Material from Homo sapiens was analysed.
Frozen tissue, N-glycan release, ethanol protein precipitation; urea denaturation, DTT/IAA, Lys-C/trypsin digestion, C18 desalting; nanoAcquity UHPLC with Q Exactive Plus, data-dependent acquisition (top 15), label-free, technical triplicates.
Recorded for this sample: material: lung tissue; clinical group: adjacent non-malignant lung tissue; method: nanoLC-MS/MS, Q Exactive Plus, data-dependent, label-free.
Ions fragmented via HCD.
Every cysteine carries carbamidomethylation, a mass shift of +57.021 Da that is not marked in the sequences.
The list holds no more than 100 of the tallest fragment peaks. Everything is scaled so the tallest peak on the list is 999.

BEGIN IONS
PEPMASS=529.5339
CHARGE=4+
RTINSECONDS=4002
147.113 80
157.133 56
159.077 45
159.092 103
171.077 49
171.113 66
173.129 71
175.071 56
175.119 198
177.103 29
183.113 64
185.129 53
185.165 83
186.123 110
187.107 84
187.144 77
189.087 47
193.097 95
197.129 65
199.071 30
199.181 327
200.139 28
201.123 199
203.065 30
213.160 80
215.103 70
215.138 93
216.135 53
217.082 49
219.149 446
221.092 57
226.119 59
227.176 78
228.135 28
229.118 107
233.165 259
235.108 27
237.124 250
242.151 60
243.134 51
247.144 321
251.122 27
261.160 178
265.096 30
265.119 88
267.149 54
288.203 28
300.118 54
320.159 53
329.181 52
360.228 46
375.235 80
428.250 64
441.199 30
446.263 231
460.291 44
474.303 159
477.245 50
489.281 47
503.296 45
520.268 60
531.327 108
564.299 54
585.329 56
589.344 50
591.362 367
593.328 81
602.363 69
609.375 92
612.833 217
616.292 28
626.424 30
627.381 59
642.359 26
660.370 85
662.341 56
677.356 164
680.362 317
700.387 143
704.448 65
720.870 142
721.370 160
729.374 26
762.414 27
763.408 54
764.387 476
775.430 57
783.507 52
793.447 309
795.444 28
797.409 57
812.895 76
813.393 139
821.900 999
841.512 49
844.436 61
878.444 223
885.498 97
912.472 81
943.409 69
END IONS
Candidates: {"VFLIDSSEGVRPDGFAHIR": "very strong, 99%"}
Molecular formula: C95H147N27O28
Theoretical neutral mass: 2114.0909 Da
Error: +7.4 ppm
Intensity explained: 36%
Cleavages seen: 11 of 18
From protein: Collagen alpha-3(VI) chain (COL6A3, P12111)
Protein's organism: Homo sapiens
Neutral mass: 2114.106 Da
Residues the ladder does not order: V1-F2, G9-R11, P12-D13, G14-H17
Peak assignments: 175.119 (y1); 288.203 (y2); 700.387 (y6); 912.472 (y8); 612.833 (y11^2+); 677.356 (y12^2+); 720.870 (y13^2+); 764.387 (y14^2+); 821.900 (y15^2+); 878.444 (y16^2+); 247.144 (b2); 360.228 (b3); 797.409 (y7-H2O); 812.895 (y15-H2O^2+); 813.393 (y15-NH3^2+); 219.149 (a2); 721.370 (y13^2+ iso1)